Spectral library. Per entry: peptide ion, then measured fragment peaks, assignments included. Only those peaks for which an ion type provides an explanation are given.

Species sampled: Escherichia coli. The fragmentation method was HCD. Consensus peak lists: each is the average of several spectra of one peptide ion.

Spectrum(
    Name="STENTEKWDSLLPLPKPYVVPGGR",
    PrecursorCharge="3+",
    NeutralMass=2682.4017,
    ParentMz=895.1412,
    mz_array=np.array([189.088,197.130,201.124,216.099,233.130,261.125,296.199,300.120,369.190,386.217,422.739,485.286,533.224,535.316,584.353,640.383,644.258,646.302,662.267,696.926,697.422,789.437,796.984,844.472,854.495,889.143,889.474,947.540,972.567,976.439,1011.584,1069.622,1076.105,1076.610,1091.474,1178.499,1182.706,1273.581,1279.760,1291.584,1386.670,1387.669,1404.669,1614.810]),
    intensity_array=np.array([6,7,5,4,3,4,4,6,4,15,13,7,5,21,7,25,5,4,4,6,8,5,6,100,7,5,9,12,9,4,9,63,5,8,6,8,7,4,41,13,6,6,18,11]),
    label=["b2","internal VP","internal SL","internal NT","internal PY-28","internal PY","internal VVP","b3-18","y4-17","y4","y8(2+)","y5","b5","y10(2+)","y6","y12(2+)","b6-18","b11(2+)","b6","y13(2+)","y13(2+) isotope","y21(3+)","y15(2+)","y8","y16(2+)","parent-18(3+)","parent-17(3+)","y17(2+)","y9","b8","y18(2+)","y10","y19(2+)","y19(2+) isotope","b9","b10","y11","b11-18","y12","b11","b12-18","b12-18 isotope","b12","b14"]
)
Assignment confidence: very strong

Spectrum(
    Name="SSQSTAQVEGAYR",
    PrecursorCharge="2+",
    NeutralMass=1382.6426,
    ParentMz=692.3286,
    mz_array=np.array([101.071,102.055,112.087,129.066,136.076,145.097,147.076,157.061,158.092,171.076,173.092,175.071,175.119,187.072,189.087,200.103,200.139,228.134,240.097,258.108,285.119,286.143,299.171,301.150,303.129,321.155,338.181,372.151,390.162,409.220,449.214,466.240,473.198,544.235,577.272,578.262,595.283,694.351,804.399,805.386,822.409,893.446,994.494,1063.511,1081.526]),
    intensity_array=np.array([100,8,3,17,20,3,17,16,9,13,4,13,34,3,4,12,5,4,4,5,18,3,3,4,8,13,10,6,5,4,5,50,3,3,4,5,36,38,7,12,35,51,34,4,47]),
    label=["imm(Q)","imm(E)","imm(R-17)","internal GA","imm(Y)","internal TA-28","a2","b2-18","y1-17","internal ST-18","internal TA","b2","y1","internal EG","internal ST","internal AQ","internal QV-28","internal QV","internal EGA-18","internal EGA","b3-18","internal VEG","internal AQV","internal TAQ","b3","y2-17","y2","b4-18","b4","y3","y4-17","y4","b5-18","b6-18","y5-18","y5-17","y5","y6","y7-18","y7-17","y7","y8","y9","y10-18","y10"]
)
Assignment confidence: very strong

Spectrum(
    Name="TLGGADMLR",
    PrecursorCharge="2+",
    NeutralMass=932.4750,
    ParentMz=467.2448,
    mz_array=np.array([129.066,143.118,158.093,171.113,175.119,186.088,187.144,197.129,215.139,217.135,245.131,254.150,271.177,288.204,299.171,419.245,517.244,534.271,605.307,662.330,702.328,719.352,832.438]),
    intensity_array=np.array([2,11,11,4,35,4,100,3,13,5,2,3,6,6,3,16,2,4,3,8,4,79,2]),
    label=["internal GA","internal LG-28","y1-17","internal LG","y1","internal GGA","a2","b2-18","b2","internal ML-28","internal ML","b3-18","y2-17","y2","internal LGGA","y3","y4-17","y4","y5","y6","y7-17","y7","y8"]
)
Assignment confidence: very strong

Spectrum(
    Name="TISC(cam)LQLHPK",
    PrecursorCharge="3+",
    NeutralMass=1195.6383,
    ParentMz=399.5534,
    mz_array=np.array([84.045,84.081,86.097,101.071,110.072,129.102,130.087,133.043,147.113,187.144,197.128,215.139,226.155,244.165,363.214,379.209,381.224,402.180,444.191,489.212,492.293,494.308,605.340,622.367,735.451]),
    intensity_array=np.array([8,9,43,16,19,8,2,3,6,100,1,8,5,30,2,6,7,1,1,1,6,8,4,7,13]),
    label=["imm(Q-17)","imm(K-17)","imm(L/I)","imm(Q)","imm(H)","y1-18","y1-17","imm(C(cam))","y1","a2","b2-18","b2","y2-18","y2","y3-18","internal QLH","y3","internal C(cam)LQ","b4-18","internal SC(cam)LQ","internal LQLH","y4","y5-17","y5","y6"]
)
Assignment confidence: very strong

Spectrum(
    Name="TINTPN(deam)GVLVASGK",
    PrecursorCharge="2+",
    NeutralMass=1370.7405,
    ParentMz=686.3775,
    mz_array=np.array([129.102,130.086,147.113,186.124,187.144,197.128,204.134,215.139,270.181,291.167,315.166,329.182,362.204,369.176,414.235,426.235,430.232,461.272,471.766,482.260,570.308,574.360,581.329,730.449,942.525]),
    intensity_array=np.array([40,14,22,4,100,12,7,46,12,7,10,22,14,5,4,12,4,4,28,7,14,5,8,12,60]),
    label=["y1-18","y1-17","y1","y2-18","a2","b2-18","y2","b2","internal GVL","y3","internal VASG","b3","y4","internal PN(deam)GV","y9-18(2+)","internal INTP","b4","y5","y10(2+)","internal PN(deam)GVL","y12-18(2+)","y6","internal PN(deam)GVLV","y8","y10"]
)
Assignment confidence: very strong